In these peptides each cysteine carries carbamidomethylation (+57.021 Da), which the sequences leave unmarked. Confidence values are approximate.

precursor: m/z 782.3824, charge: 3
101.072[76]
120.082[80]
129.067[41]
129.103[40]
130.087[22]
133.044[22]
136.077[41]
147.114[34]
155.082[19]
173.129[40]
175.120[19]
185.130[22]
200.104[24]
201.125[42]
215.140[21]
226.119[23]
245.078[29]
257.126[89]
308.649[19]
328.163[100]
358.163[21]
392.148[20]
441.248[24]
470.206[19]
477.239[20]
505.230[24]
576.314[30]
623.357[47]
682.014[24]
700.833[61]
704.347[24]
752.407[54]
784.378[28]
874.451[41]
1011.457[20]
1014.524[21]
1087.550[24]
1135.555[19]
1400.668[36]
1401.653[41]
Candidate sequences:
1. GAQAIFN(deam)ELPCEYVEPHELK [0.90]
Mods: deamidation on N7
Monoisotopic mass: 2344.1045 Da
Precursor mass error: +8.9 ppm
Stretches of unproven order: G1-A2, F6-L9, P10-E12, Y13-E15, P16-L19
Interpreted peaks:
a2 101.072
F immonium 120.082
b2 129.067
y1-18 129.103
y1-17 130.087
C(cam) immonium 133.044
Y immonium 136.077
y1 147.114
internal AI 185.130
internal AQ 200.104
internal N(deam)E 245.078
b3 257.126
b4 328.163
internal N(deam)EL 358.163
internal FN(deam)E 392.148
b5 441.248
internal IFN(deam)E 505.230
y5 623.357
y11(2+) 700.833
y8 1014.524
y19-18(2+) 1135.555
y11 1400.668

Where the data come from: Species: Homo sapiens. Digestion: trypsin. Peptide fragmentation: HCD.